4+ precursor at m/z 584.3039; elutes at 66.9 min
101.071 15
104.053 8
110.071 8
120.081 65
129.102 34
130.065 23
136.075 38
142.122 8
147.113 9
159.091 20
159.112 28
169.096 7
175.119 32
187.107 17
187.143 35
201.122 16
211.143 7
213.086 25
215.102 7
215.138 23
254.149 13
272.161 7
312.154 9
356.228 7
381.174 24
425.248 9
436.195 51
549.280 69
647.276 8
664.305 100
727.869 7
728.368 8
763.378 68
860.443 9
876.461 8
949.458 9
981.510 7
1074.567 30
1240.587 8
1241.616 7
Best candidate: LTGMAFRVPTPDVSVVDLTC[Carbamidomethyl]R
Probability correct: 90%
Modifications: carbamidomethylation on C20
Formula: C101H168N28O31S2
Mass error: -0.3 ppm
Share of listed intensity explained: 72%
Bond coverage: 10 of 20
From protein: Glyceraldehyde-3-phosphate dehydrogenase, testis-specific (GAPDHS, O14556)
Position in protein: 300-320
Organism: Homo sapiens
Residues whose order the peaks leave open: L1-T2, M4-V8, P9-T10, P11-V13, S14-V15, T19-C20
Ion assignments: 104.053 is immonium M; 120.081 is immonium F; 159.112 is int(VS-28); 169.096 is int(VS-18); 175.119 is y_1; 187.107 is int(VS); 187.143 is a_2; 213.086 is int(PD); 215.102 is int(DV); 215.138 is b_2; 254.149 is b_3-18; 272.161 is b_3; 312.154 is int(PDV); 436.195 is y_3; 549.280 is y_4; 647.276 is y_5-17; 664.305 is y_5; 727.869 is b_14-18^2; 728.368 is b_14-17^2; 763.378 is y_6; 876.461 is b_8; 949.458 is y_8; 1074.567 is b_10

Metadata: The sample derives from Homo sapiens. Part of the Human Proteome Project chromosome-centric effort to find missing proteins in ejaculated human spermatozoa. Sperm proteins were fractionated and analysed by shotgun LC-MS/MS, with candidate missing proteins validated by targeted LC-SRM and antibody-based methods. The sample: material: ejaculated spermatozoa. Digest: trypsin. How were the ions fragmented? By HCD.